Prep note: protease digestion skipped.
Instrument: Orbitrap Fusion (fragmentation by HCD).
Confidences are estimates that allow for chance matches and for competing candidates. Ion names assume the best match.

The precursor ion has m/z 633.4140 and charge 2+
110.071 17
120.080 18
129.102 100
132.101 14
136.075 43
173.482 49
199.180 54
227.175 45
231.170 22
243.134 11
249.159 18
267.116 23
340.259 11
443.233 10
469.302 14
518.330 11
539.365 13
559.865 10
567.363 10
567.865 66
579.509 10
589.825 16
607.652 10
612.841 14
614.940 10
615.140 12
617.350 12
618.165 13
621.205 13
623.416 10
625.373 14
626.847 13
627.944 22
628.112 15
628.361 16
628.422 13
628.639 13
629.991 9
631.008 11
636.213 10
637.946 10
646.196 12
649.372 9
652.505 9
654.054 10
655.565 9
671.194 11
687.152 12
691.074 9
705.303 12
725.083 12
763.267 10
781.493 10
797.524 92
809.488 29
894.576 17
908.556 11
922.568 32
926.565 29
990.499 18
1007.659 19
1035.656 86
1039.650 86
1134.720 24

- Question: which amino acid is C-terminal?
  Leucine or isoleucine, L/I.

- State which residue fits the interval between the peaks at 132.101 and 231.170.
  The match is valine (V): gap 99.069, residue mass 99.068.

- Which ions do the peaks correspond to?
  132.101 -> y1; 199.180 -> a2; 227.175 -> b2; 231.170 -> y2; 243.134 -> int. LE; 340.259 -> b3; 469.302 -> b4; 518.330 -> b9²⁺; 567.363 -> int. PRSLL; 567.865 -> b10²⁺; 781.493 -> a7; 797.524 -> y7; 809.488 -> b7; 894.576 -> a8; 908.556 -> y8-H2O; 922.568 -> b8; 926.565 -> y8; 1007.659 -> a9; 1035.656 -> b9; 1039.650 -> y9; 1134.720 -> b10

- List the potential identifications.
  LLLEPRSLLVL, near certain, 99%

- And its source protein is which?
  Probable RNA/DNA demethylase ALKBH6 (ALKBH6, Q3KRA9), residues 162 to 172.

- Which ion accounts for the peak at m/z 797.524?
  The ion y7 accounts for m/z 797.524: the last 7 residues (PRSLLVL), charge 1+.

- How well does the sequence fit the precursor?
  Since the calculated m/z is 633.4132, the error works out to +1.3 ppm.